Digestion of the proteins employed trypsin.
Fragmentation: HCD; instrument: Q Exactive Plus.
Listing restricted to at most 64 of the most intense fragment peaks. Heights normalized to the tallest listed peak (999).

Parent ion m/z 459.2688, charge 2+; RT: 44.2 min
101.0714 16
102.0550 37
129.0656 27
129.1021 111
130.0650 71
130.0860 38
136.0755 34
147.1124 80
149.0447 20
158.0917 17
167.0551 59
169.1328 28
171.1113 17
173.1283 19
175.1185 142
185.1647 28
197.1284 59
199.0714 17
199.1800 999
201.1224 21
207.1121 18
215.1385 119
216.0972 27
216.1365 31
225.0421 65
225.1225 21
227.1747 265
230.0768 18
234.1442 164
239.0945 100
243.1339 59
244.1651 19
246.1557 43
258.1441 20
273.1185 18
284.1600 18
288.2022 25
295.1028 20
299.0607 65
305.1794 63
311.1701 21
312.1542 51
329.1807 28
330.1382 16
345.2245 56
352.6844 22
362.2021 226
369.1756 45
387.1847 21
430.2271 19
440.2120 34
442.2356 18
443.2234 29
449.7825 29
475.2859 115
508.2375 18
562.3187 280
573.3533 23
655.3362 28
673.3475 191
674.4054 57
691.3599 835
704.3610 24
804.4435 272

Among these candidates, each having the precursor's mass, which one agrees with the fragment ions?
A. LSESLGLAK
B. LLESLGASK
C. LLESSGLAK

B

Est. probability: 0.99
Assignments: 147.1124 [y1 +K]; 234.1442 [y2 +S]; 305.1794 [y3 +A]; 362.2021 [y4 +G]; 475.2859 [y5 +L]; 562.3187 [y6 +S]; 691.3599 [y7 +E]; 804.4435 [y8 +L]; 227.1747 [b2 +LL]; 129.1021 [y1-H2O]; 130.0860 [y1-NH3]; 216.1365 [y2-H2O]; 673.3475 [y7-H2O]; 199.1800 [a2]; 101.0714 [int. GA-CO]; 129.0656 [int. GA]; 171.1113 [int. LG]; 173.1283 [int. SL-CO]; 201.1224 [int. SL]; 215.1385 [int. LE-CO]; 216.0972 [int. GAS]; 225.1225 [int. LE-H2O]; 243.1339 [int. LE]; 258.1441 [int. SLG]; 329.1807 [int. SLGA]; 387.1847 [int. ESLG]; 102.0550 [immonium E]